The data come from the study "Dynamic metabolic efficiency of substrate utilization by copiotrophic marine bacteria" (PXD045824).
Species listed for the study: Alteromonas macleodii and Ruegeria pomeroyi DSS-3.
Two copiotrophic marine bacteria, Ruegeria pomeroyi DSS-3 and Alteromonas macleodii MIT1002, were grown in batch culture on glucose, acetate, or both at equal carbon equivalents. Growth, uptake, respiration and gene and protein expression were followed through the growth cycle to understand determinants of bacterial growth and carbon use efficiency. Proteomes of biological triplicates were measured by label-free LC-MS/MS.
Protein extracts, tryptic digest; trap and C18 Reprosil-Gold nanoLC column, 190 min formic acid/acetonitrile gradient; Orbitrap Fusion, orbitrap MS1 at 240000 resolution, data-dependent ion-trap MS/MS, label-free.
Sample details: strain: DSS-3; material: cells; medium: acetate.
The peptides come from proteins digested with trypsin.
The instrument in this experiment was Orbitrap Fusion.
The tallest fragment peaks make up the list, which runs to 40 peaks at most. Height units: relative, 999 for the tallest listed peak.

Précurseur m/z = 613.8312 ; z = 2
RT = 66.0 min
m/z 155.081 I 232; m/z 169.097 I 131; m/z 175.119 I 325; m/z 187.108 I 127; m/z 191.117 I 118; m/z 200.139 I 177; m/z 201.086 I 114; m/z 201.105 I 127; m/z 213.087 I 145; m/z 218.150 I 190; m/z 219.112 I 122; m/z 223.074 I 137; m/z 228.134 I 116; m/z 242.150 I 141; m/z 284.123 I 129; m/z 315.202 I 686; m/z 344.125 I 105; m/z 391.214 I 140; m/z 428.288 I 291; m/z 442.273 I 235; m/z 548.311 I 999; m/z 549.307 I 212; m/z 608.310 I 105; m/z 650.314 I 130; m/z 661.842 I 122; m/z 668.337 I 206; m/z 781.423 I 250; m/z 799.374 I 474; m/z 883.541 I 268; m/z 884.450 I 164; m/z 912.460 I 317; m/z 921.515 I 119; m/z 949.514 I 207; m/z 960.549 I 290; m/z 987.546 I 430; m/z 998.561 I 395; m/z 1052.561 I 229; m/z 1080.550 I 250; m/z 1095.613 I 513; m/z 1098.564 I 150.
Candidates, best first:
1. MPDAIRDLPAK [99%]
Calculated mass: 1225.6489 Da
Error: -0.9 ppm
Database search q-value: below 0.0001
From protein: DNA polymerase I (polA, Q5LLS7)
Stretches of unproven order: A4-D7
Annotated peaks: 218.150 = y2 | 315.202 = y3 | 428.288 = y4 | 883.541 = y8 | 442.273 = y8++ | 998.561 = y9 | 1095.613 = y10 | 548.311 = y10++ | 344.125 = b3 | 799.374 = b7 | 912.460 = b8 | 1080.550 = b10 | 200.139 = y2-H2O | 201.105 = a2 | 1052.561 = a10 | 169.097 = PA internal | 213.087 = PD internal | 284.123 = PDA internal | 668.337 = PDAIRD internal